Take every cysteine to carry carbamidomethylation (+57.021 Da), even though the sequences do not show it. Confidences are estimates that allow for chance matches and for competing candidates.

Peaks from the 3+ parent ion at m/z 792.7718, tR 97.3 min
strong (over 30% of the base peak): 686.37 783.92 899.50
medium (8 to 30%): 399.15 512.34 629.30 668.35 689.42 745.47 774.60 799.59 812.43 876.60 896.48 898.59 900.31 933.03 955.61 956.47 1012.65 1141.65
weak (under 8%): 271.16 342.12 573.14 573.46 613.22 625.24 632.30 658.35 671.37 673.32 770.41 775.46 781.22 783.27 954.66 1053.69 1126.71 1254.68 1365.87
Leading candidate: [Formyl]-IEAGIIKPGDEVDIVGIRPTQK - 90%
Mods: formylation on the N-terminus | Error: -5.2 ppm | Bond coverage: 12 of 21 | Taxon: Prymnesium parvum | Measured neutral mass: 2375.294 Da | Order not shown by the fragments: I1-E2, P8-E11, G16-I17, R18-K22
Annotated peaks: 399.15 [b4], 812.43 [y15^2+], 512.34 [b5], 933.03 [y17^2+], 898.59 [y8], 799.59 [y7], 629.30 [y5], 876.60 [y16^2+], 1365.87 [b13], 1053.69 [y20^2+], 625.24 [b6], 271.16 [b2], 342.12 [b3], 1126.71 [y10], 613.22 [y11^2+]

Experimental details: Organism: Prymnesium parvum. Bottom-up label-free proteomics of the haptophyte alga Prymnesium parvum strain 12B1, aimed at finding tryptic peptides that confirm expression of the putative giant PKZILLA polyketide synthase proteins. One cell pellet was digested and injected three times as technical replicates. Conditions of this sample: strain: 12B1; material: lyophilized cell pellet; extract: tryptic peptides (urea/SDS lysate). The peptides come from proteins digested with trypsin. Instrument: Orbitrap Fusion (fragmentation by CID). Fragments were measured at unit resolution, so match them within 0.5 m/z.